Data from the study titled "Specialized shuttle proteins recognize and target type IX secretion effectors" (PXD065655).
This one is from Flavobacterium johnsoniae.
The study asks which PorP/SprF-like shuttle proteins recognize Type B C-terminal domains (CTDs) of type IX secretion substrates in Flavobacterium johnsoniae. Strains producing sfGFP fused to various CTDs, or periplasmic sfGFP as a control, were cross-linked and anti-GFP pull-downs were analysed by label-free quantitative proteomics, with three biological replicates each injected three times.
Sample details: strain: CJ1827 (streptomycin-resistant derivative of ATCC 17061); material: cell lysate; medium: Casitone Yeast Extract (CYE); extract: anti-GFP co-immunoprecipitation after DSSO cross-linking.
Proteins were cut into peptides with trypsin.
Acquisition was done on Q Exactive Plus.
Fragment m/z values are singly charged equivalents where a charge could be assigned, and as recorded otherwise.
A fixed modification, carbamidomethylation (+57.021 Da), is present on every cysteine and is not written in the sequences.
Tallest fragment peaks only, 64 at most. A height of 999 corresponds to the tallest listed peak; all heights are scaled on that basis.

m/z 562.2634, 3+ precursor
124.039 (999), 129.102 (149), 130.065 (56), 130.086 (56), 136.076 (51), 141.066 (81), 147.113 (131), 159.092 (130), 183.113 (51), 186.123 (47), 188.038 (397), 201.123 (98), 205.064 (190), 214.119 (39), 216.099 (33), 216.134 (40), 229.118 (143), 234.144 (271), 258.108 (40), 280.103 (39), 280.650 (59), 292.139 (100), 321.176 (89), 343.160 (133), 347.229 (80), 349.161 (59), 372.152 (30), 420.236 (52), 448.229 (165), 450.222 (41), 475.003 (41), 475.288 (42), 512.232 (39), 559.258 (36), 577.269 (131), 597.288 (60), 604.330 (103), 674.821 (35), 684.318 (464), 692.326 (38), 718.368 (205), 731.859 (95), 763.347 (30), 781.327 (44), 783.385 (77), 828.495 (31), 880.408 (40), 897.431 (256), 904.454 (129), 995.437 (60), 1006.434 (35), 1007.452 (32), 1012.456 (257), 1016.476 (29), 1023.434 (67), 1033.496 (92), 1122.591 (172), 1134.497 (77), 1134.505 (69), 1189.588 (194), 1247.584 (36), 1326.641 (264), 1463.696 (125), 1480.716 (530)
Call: GM(ox)PGHGVEWNEQISK
Certainty: firm, 99%
Monoisotopic mass: 1683.7675 Da
Mass error: +0.5 ppm
Matched intensity: 45%
Bond coverage: 11 of 14
Peak annotations: y(1)-18 129.102 | y(1)-17 130.086 | b(2)-64 141.066 | y(1) 147.113 | imm(W) 159.092 | b(2) 205.064 | y(2)-18 216.134 | y(2) 234.144 | int. PGH 292.139 | y(3) 347.229 | int. PGHG 349.161 | int. NEQ 372.152 | int. PGHGV 448.229 | y(4) 475.288 | int. PGHGVE 577.269 | y(5) 604.330 | y(6) 718.368 | y(13)-18^2 731.859 | b(8) 781.327 | y(7) 904.454 | y(8)-17 1016.476 | y(8) 1033.496 | y(10) 1189.588 | y(11) 1326.641 | y(13)-17 1463.696 | y(13) 1480.716